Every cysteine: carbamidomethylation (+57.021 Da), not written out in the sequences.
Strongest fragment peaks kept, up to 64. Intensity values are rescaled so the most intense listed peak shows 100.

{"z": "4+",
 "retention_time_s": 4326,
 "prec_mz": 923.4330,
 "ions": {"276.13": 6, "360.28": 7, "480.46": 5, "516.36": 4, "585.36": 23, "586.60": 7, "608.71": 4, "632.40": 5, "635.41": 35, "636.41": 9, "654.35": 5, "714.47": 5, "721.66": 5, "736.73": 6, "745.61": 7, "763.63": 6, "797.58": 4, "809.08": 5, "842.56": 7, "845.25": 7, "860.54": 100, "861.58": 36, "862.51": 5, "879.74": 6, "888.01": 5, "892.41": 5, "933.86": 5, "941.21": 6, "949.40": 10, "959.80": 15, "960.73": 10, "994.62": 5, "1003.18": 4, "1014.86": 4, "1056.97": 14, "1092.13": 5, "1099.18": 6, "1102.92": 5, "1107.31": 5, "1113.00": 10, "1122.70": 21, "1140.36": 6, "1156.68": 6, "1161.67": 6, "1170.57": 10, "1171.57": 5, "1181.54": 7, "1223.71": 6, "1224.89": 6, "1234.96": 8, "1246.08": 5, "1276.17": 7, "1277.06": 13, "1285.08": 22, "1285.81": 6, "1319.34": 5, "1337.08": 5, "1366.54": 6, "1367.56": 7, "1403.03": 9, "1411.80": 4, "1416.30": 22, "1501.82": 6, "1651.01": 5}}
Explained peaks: none made
Putative IDs: none found
Observed mass: 3689.703 Da

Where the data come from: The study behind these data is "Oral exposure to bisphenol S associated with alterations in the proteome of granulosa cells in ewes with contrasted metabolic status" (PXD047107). The sample was prepared from Ovis aries. Recorded for this sample: strain: Ile-de-France; material: granulosa cells from preovulatory follicles; fraction: gel band 2. Protease for the digest: trypsin. Which instrument? LTQ Orbitrap Velos. Fragments were measured at unit resolution, so match them within 0.5 m/z.